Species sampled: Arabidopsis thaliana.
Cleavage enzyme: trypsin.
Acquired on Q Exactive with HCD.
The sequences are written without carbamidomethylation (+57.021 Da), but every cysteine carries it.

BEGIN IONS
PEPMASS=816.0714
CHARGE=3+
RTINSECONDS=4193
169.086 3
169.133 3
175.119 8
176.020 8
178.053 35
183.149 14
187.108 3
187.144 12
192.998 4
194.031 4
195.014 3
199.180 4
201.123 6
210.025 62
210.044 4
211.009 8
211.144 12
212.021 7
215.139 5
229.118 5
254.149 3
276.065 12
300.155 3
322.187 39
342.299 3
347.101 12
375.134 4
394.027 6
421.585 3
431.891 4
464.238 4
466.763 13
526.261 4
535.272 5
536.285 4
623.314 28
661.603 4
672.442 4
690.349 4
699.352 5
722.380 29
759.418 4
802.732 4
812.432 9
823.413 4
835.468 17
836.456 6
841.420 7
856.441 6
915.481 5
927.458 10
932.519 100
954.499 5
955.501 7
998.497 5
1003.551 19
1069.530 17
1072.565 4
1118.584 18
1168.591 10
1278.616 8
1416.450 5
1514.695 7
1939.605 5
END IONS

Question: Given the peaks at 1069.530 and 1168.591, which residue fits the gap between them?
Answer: For a gap of 99.061, the match is valine (V), with residue mass 99.068.

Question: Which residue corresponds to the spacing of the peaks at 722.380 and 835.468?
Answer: Spacing 113.088 -> leucine or isoleucine (L/I), residue mass 113.084.

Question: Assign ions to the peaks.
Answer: 932.519 y8; 322.187 y2; 722.380 y6; 623.314 y5; 1003.551 y9; 1118.584 y10; 1069.530 b11; 835.468 y7; 183.149 internal PL-CO; 466.763 y8++; 276.065 internal CD; 211.144 internal PL; 347.101 internal CDA; 1168.591 b12; 175.119 y1; 1278.616 y11; 841.420 b9; 1514.695 b15; 201.123 internal LD-CO; 954.499 b10; 915.481 y8-NH3; 229.118 internal LD; 535.272 b11++; 536.285 y4; 375.134 internal DVC; 823.413 b9-H2O; 526.261 b11-H2O++; 187.108 internal VS

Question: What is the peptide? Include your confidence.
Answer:
#1 AAN(+0.98)GPMKGILDVCDAPLVSVDFR	good